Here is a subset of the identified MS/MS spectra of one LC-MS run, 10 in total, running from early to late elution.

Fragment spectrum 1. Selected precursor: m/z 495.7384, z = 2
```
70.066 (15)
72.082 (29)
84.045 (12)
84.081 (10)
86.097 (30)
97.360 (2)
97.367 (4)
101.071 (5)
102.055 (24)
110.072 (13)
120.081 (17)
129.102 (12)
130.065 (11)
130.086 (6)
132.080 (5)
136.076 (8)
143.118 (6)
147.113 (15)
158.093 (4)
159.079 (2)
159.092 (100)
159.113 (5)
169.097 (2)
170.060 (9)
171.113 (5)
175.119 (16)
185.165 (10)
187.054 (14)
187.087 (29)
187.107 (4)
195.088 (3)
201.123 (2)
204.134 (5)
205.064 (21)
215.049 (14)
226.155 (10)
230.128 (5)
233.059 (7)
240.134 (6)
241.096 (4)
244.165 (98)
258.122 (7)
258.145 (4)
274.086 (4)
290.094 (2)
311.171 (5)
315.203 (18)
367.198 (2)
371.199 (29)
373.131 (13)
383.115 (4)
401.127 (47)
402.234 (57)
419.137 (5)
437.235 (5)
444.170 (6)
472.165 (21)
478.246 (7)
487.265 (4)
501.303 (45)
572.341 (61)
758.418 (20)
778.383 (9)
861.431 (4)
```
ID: ECWAVSAPK
Probability: 0.90
Labelled peaks: 70.066 (P immonium), 72.082 (V immonium), 84.045 (E-H2O immonium), 84.081 (K-NH3 immonium), 102.055 (a(1)), 129.102 (y(1)-H2O), 130.086 (y(1)-NH3), 143.118 (int(AV-CO)), 147.113 (y(1)), 159.092 (W immonium), 159.113 (int(VS-CO)), 169.097 (int(AP)), 171.113 (int(AV)), 187.107 (int(VS)), 205.064 (a(2)), 215.049 (b(2)-H2O), 226.155 (y(2)-H2O), 230.128 (int(WA-CO)), 233.059 (b(2)), 240.134 (int(AVS-H2O)), 244.165 (y(2)), 258.122 (int(WA)), 258.145 (int(AVS)), 290.094 (int(CW)), 315.203 (y(3)), 371.199 (y(7)-NH3++), 401.127 (b(3)-H2O), 402.234 (y(4)), 419.137 (b(3)), 472.165 (b(4)-H2O), 501.303 (y(5)), 572.341 (y(6)), 758.418 (y(7)), 861.431 (y(8))

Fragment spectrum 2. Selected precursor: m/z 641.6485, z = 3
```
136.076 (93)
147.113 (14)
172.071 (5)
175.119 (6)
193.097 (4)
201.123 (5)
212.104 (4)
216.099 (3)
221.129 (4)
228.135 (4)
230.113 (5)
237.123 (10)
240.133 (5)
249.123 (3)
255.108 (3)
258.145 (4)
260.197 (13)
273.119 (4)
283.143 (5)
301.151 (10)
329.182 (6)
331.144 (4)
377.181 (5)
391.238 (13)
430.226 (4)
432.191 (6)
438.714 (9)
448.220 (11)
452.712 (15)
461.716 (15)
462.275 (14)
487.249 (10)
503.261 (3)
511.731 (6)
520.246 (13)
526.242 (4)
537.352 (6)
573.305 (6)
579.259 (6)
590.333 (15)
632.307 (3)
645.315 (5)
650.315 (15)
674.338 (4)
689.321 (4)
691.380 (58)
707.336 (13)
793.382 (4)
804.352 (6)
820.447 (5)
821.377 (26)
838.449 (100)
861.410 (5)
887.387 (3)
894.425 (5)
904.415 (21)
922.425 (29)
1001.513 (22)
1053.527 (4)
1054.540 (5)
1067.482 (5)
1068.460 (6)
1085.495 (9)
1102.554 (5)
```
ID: KEATGYGNTYFTQAMLK
Probability: 0.99
Error: -0.4 ppm
Labelled peaks: 136.076 (Y immonium), 147.113 (y(1)), 172.071 (int(GN)), 212.104 (int(TQ-H2O)), 216.099 (int(NT)), 221.129 (int(FT-CO)), 230.113 (int(TQ)), 240.133 (b(2)-H2O), 249.123 (int(FT)), 255.108 (int(GNT-H2O)), 258.145 (b(2)), 260.197 (y(2)), 273.119 (int(GNT)), 301.151 (int(TQA)), 329.182 (b(3)), 331.144 (int(QAM)), 377.181 (int(FTQ)), 391.238 (y(3)), 430.226 (b(4)), 432.191 (int(TQAM)), 448.220 (int(FTQA)), 452.712 (b(9)-H2O++), 461.716 (b(9)++), 462.275 (y(4)), 487.249 (b(5)), 573.305 (y(5)-NH3), 590.333 (y(5)), 632.307 (b(6)-H2O), 650.315 (b(6)), 689.321 (b(7)-H2O), 691.380 (y(6)), 707.336 (b(7)), 793.382 (a(8)), 804.352 (b(8)-NH3), 821.377 (b(8)), 838.449 (y(7)), 894.425 (a(9)), 904.415 (b(9)-H2O), 922.425 (b(9)), 1001.513 (y(8)), 1067.482 (b(10)-H2O), 1068.460 (b(10)-NH3), 1085.495 (b(10)), 1102.554 (y(9))

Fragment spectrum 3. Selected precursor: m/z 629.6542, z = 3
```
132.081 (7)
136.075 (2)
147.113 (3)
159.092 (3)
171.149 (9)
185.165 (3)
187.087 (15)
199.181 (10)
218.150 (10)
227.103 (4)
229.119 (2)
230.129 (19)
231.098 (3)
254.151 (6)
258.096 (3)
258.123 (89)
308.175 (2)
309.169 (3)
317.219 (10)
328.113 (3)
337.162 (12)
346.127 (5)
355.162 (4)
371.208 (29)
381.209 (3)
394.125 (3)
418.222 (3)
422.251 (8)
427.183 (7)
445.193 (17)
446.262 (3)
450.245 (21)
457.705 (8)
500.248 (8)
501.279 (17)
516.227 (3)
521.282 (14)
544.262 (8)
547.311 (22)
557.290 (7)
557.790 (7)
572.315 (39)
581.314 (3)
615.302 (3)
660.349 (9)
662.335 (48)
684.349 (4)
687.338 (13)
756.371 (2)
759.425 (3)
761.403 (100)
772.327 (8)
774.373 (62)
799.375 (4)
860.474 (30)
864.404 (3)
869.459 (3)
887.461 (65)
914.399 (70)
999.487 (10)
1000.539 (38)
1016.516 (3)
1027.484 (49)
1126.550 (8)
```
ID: AAGHIAYDDLVVDTEVAK
Probability: 0.99
Error: -0.7 ppm
Labelled peaks: 136.075 (Y immonium), 147.113 (y(1)), 218.150 (y(2)), 229.119 (int(DL)), 231.098 (int(TE)), 309.169 (a(4)), 317.219 (y(3)), 328.113 (int(DTE-H2O)), 337.162 (b(4)), 346.127 (int(DTE)), 381.209 (y(7)++), 394.125 (int(YDD)), 422.251 (a(5)), 445.193 (int(VDTE)), 446.262 (y(4)), 450.245 (b(5)), 457.705 (b(9)++), 521.282 (b(6)), 547.311 (y(5)), 662.335 (y(6)), 684.349 (b(7)), 761.403 (y(7)), 799.375 (b(8)), 860.474 (y(8)), 914.399 (b(9)), 999.487 (a(10)), 1027.484 (b(10)), 1126.550 (b(11))

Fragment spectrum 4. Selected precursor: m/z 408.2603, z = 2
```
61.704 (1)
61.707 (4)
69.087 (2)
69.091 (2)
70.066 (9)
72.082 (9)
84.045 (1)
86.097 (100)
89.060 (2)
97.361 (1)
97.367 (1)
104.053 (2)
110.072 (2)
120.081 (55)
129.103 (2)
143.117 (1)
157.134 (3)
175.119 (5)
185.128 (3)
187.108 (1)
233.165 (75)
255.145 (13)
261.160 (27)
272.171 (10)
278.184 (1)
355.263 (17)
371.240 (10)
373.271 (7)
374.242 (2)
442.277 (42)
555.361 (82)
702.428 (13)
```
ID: LFLAVPR
Probability: 0.99
Error: -0.6 ppm
Labelled peaks: 70.066 (P immonium), 72.082 (V immonium), 86.097 (L/I immonium), 120.081 (F immonium), 157.134 (int(LA-CO)), 175.119 (y(1)), 185.128 (int(LA)), 233.165 (a(2)), 255.145 (y(2)-NH3), 261.160 (b(2)), 272.171 (y(2)), 278.184 (y(5)++), 371.240 (y(3)), 374.242 (b(3)), 442.277 (y(4)), 555.361 (y(5)), 702.428 (y(6))

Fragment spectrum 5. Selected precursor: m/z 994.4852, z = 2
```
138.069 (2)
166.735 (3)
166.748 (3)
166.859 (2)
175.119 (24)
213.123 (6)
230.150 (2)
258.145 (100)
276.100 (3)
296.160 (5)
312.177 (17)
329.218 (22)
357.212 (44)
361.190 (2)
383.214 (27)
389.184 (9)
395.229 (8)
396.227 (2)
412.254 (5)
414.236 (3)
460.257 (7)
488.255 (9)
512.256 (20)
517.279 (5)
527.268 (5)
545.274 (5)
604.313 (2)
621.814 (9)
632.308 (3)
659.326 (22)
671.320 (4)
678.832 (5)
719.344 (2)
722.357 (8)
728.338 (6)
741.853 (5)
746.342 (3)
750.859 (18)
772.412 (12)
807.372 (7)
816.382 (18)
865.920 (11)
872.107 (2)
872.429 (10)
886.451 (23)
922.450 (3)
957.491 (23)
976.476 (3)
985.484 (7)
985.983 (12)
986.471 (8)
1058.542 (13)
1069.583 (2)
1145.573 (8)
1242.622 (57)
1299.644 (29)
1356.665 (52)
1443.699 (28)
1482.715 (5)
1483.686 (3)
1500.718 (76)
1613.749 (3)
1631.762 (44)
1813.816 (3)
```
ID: SGLVMGSGGPSTANLFEAHR
Probability: 0.99
Error: -1.2 ppm
Labelled peaks: 175.119 (y(1)), 230.150 (a(3)), 258.145 (b(3)), 276.100 (int(MGS)), 312.177 (y(2)), 329.218 (a(4)), 357.212 (b(4)), 383.214 (y(3)), 460.257 (a(5)), 488.255 (b(5)), 512.256 (y(4)), 517.279 (a(6)), 527.268 (b(6)-H2O), 545.274 (b(6)), 604.313 (a(7)), 621.814 (y(11)++), 632.308 (b(7)), 659.326 (y(5)), 671.320 (b(8)-H2O), 678.832 (y(13)++), 722.357 (y(14)++), 728.338 (b(9)-H2O), 741.853 (y(15)-H2O++), 746.342 (b(9)), 750.859 (y(15)++), 772.412 (y(6)), 807.372 (y(16)-H2O++), 816.382 (y(16)++), 865.920 (y(17)++), 886.451 (y(7)), 922.450 (y(18)++), 957.491 (y(8)), 985.484 (parent-H2O++), 985.983 (parent-NH3++), 1058.542 (y(9)), 1145.573 (y(10)), 1242.622 (y(11)), 1299.644 (y(12)), 1356.665 (y(13)), 1443.699 (y(14)), 1482.715 (y(15)-H2O), 1483.686 (y(15)-NH3), 1500.718 (y(15)), 1613.749 (y(16)-H2O), 1631.762 (y(16))

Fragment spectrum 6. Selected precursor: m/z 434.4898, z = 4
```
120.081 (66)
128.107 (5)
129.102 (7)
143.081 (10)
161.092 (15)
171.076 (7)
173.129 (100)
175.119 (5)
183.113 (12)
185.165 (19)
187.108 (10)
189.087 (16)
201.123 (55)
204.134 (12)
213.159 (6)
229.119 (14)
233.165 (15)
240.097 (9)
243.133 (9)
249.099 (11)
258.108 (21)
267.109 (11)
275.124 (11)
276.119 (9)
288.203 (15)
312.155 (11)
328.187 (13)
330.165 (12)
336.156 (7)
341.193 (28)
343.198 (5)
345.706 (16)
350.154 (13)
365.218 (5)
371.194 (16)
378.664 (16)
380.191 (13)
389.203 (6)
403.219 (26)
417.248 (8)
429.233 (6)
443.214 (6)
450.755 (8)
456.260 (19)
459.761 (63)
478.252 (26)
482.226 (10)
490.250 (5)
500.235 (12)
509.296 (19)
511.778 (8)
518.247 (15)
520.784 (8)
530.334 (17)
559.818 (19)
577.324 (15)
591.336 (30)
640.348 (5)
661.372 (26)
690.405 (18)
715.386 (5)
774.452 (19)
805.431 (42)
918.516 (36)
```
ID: STSLEVTVLDVIHHGK
Probability: 0.99
Error: -0.6 ppm
Labelled peaks: 129.102 (y(1)-H2O), 161.092 (a(2)), 171.076 (b(2)-H2O), 173.129 (int(SL-CO)), 183.113 (int(SL-H2O)), 185.165 (int(VL-CO)), 187.108 (y(2)-NH3), 189.087 (b(2)), 201.123 (int(SL)), 204.134 (y(2)), 213.159 (int(VL)), 229.119 (int(EV)), 243.133 (int(LE)), 258.108 (b(3)-H2O), 275.124 (int(HH)), 276.119 (b(3)), 312.155 (int(SLE-H2O)), 328.187 (int(VLD)), 330.165 (int(SLE)), 341.193 (y(3)), 345.706 (y(6)++), 371.194 (b(4)-H2O), 389.203 (b(4)), 403.219 (y(7)++), 429.233 (int(SLEV)), 450.755 (y(8)-H2O++), 459.761 (y(8)++), 478.252 (y(4)), 490.250 (a(5)), 500.235 (b(5)-H2O), 509.296 (y(9)++), 518.247 (b(5)), 559.818 (y(10)++), 591.336 (y(5)), 690.405 (y(6)), 805.431 (y(7)), 918.516 (y(8))

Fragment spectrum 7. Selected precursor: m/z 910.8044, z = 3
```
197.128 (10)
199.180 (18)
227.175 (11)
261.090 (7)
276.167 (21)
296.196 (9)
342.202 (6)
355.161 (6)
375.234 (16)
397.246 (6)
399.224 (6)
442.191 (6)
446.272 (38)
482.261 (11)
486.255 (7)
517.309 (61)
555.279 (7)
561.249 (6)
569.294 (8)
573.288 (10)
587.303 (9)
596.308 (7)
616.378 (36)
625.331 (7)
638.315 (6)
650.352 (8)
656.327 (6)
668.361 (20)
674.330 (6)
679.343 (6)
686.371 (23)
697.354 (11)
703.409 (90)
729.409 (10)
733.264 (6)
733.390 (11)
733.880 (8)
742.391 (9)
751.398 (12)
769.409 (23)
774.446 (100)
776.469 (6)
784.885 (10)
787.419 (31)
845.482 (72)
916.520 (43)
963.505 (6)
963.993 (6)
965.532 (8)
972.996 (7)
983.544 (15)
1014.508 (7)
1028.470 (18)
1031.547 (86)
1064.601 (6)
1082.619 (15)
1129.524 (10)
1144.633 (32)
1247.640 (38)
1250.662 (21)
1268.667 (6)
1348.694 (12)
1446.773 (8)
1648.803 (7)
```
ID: LLDGSTVTPVVADNTCIDAAASVAAVTR
Probability: 0.90
Labelled peaks: 197.128 (int(PV)), 199.180 (a(2)), 227.175 (b(2)), 276.167 (y(2)), 296.196 (int(PVV)), 342.202 (b(3)), 375.234 (y(3)), 397.246 (int(VTPV)), 399.224 (b(4)), 446.272 (y(4)), 482.261 (int(PVVAD)), 486.255 (b(5)), 517.309 (y(5)), 569.294 (b(6)-H2O), 587.303 (b(6)), 596.308 (int(PVVADN)), 616.378 (y(6)), 668.361 (b(7)-H2O), 686.371 (b(7)), 703.409 (y(7)), 769.409 (b(8)-H2O), 774.446 (y(8)), 787.419 (b(8)), 845.482 (y(9)), 916.520 (y(10)), 965.532 (b(10)-H2O), 983.544 (b(10)), 1031.547 (y(11)), 1064.601 (b(11)-H2O), 1144.633 (y(12)), 1247.640 (y(13)), 1250.662 (b(13)-H2O), 1268.667 (b(13)), 1348.694 (y(14)), 1648.803 (y(17))

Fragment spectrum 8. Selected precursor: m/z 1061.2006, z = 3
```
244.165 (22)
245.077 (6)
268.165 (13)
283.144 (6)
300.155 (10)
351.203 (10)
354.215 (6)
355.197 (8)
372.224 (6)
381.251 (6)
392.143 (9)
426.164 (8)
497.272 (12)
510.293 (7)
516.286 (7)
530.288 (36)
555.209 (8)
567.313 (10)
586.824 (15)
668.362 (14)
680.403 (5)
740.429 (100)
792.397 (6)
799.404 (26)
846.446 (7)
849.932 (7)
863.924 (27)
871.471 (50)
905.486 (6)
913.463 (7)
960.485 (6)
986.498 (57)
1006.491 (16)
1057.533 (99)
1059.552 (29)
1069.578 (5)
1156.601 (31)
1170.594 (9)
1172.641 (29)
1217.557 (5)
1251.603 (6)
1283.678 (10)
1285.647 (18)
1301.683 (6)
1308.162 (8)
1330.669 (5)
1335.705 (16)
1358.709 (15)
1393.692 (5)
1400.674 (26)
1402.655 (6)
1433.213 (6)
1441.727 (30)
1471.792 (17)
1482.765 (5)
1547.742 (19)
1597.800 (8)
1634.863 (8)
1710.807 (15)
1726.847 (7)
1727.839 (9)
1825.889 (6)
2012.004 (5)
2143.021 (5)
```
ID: GIEPGLLEQAHGGVIYFDEVADMPLGTQPK
Probability: 0.98
Error: -0.1 ppm
Labelled peaks: 244.165 (y(2)), 245.077 (int(DE)), 268.165 (int(PGL)), 300.155 (b(3)), 354.215 (y(3)-H2O), 355.197 (y(3)-NH3), 372.224 (y(3)), 381.251 (int(PGLL)), 392.143 (int(FDE)), 426.164 (int(YFD)), 497.272 (int(PLGTQ)), 510.293 (int(PGLLE)), 530.288 (y(5)), 555.209 (int(YFDE)), 567.313 (b(6)), 680.403 (b(7)), 740.429 (y(7)), 871.471 (y(8)), 986.498 (y(9)), 1057.533 (y(10)), 1156.601 (y(11)), 1251.603 (y(23)++), 1285.647 (y(12)), 1358.709 (b(14)), 1400.674 (y(13)), 1433.213 (y(27)-NH3++), 1441.727 (y(27)++), 1471.792 (b(15)), 1547.742 (y(14)), 1634.863 (b(16)), 1710.807 (y(15))

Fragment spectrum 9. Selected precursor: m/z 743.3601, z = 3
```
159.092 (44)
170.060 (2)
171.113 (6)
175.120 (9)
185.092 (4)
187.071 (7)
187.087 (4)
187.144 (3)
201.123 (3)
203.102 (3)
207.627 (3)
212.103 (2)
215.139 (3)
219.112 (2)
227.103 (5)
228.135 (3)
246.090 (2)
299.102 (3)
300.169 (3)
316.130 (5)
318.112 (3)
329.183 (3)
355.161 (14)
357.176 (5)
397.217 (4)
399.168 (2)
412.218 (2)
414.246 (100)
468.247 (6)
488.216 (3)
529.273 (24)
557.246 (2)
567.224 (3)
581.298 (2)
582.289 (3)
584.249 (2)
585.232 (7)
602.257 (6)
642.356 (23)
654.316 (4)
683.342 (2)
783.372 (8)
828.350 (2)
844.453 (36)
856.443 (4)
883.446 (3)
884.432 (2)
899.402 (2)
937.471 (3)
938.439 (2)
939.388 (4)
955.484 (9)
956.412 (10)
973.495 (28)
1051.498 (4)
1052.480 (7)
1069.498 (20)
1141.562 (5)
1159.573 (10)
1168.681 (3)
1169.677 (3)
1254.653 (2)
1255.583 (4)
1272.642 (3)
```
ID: GLGEMNPEQLWETTLDPAAR
Probability: 0.99
Error: +0.2 ppm
Labelled peaks: 159.092 (W immonium), 171.113 (b(2)), 175.120 (y(1)), 185.092 (int(TT-H2O)), 187.071 (int(GE)), 187.144 (int(TL-CO)), 203.102 (int(TT)), 207.627 (y(4)++), 212.103 (int(NP)), 215.139 (int(TL)), 227.103 (int(PE)), 228.135 (b(3)), 246.090 (int(MN)), 300.169 (y(3)-NH3), 316.130 (int(WE)), 318.112 (int(GEM)), 329.183 (a(4)), 355.161 (int(PEQ)), 357.176 (b(4)), 397.217 (y(4)-NH3), 414.246 (y(4)), 468.247 (int(PEQL)), 488.216 (b(5)), 529.273 (y(5)), 584.249 (b(6)-H2O), 585.232 (b(6)-NH3), 602.257 (b(6)), 642.356 (y(6)), 828.350 (b(8)), 844.453 (y(8)), 939.388 (b(9)-NH3), 955.484 (y(9)-H2O), 956.412 (b(9)), 973.495 (y(9)), 1052.480 (b(10)-NH3), 1069.498 (b(10)), 1141.562 (y(10)-H2O), 1159.573 (y(10)), 1254.653 (y(11)-H2O), 1255.583 (b(11))

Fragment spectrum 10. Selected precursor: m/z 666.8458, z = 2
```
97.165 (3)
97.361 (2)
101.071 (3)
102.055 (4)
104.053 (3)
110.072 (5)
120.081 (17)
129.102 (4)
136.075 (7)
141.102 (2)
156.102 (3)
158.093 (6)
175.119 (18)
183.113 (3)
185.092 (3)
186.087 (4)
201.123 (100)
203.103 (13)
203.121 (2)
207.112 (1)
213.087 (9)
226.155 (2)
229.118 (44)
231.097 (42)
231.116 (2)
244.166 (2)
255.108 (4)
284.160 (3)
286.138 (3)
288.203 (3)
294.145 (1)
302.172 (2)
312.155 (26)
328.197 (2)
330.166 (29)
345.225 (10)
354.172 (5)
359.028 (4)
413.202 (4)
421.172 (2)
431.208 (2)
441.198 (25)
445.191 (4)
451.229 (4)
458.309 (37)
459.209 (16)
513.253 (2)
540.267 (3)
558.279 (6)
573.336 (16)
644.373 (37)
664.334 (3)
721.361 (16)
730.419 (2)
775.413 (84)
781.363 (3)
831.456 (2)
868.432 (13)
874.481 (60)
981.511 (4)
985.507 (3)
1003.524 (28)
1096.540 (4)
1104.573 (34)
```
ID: DITEVMADLGLR
Probability: 0.99
Error: +1.2 ppm
Labelled peaks: 102.055 (E immonium), 104.053 (M immonium), 158.093 (y(1)-NH3), 175.119 (y(1)), 201.123 (a(2)), 203.103 (int(TE-CO)), 203.121 (int(VM-CO)), 213.087 (int(TE-H2O)), 229.118 (b(2)), 231.097 (int(TE)), 231.116 (int(VM)), 286.138 (int(DLG)), 288.203 (y(2)), 302.172 (a(3)), 312.155 (b(3)-H2O), 328.197 (y(3)-NH3), 330.166 (b(3)), 345.225 (y(3)), 441.198 (b(4)-H2O), 458.309 (y(4)), 459.209 (b(4)), 540.267 (b(5)-H2O), 558.279 (b(5)), 573.336 (y(5)), 644.373 (y(6)), 775.413 (y(7)), 874.481 (y(8)), 985.507 (y(9)-H2O), 1003.524 (y(9)), 1104.573 (y(10))

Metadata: Sample species: Paracoccus denitrificans SD1. Sample details: material: cells. Digestion: trypsin. The instrument in this experiment was Orbitrap Exploris 480; ions were fragmented by HCD.